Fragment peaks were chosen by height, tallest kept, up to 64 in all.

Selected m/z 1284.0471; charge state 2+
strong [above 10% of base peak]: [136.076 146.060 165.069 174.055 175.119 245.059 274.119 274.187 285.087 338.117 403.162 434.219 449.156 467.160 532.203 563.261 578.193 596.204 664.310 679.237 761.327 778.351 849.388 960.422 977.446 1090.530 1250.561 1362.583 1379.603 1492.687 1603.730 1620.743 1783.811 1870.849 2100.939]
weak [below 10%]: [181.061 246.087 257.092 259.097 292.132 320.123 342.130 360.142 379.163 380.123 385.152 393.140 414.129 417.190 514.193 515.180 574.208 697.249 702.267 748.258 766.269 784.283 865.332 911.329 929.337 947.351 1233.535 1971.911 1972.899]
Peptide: M[Oxidation]W[Trp->Kynurenin]EETSYQLEC[Carbamidomethyl]LQANTEC[Carbamidomethyl]VR (confidence 90%)
Elemental formula: C105H163N29O40S3
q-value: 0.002
Observed mass: 2566.080 Da
Identified fragments: y1 175.119, y2 274.187, y3 434.219, y4 563.261, y5 664.310, y6 778.351, y7 849.388, y8 977.446, y9 1090.530, y10 1250.561, y11 1379.603, y12 1492.687, y13 1620.743, y14 1783.811, y15 1870.849, y17 2100.939, b2 338.117, b3 467.160, b4 596.204, b5 697.249, b6 784.283, b7 947.351, y3-NH3 417.190, y6-NH3 761.327, y8-NH3 960.422, y10-NH3 1233.535, y11-NH3 1362.583, y13-NH3 1603.730, b2-CH4SO 274.119, b3-CH4SO 403.162, b4-CH4SO 532.203, b4-H2O 578.193, b5-H2O 679.237, b6-H2O 766.269, b7-H2O 929.337, internal YQ 292.132, internal W[Trp->Kynurenin]E 320.123, internal EET-H2O 342.130, internal EET 360.142, internal SYQ 379.163, imm(Y) 136.076

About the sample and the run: Species listed for the study: Spodoptera frugiperda and Trichoplusia ni. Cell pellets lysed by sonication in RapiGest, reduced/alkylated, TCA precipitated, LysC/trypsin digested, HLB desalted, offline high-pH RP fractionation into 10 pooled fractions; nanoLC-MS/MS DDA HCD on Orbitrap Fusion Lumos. Experimental condition: strain: Sf21; material: cells; extract: tryptic peptides, high pH reversed-phase prefractionated; method: MaxQuant Andromeda peak list, HCD FTMS. The proteins were cleaved with trypsin. Multiply charged fragments may be listed at their singly charged m/z, since the data were charge-deconvoluted.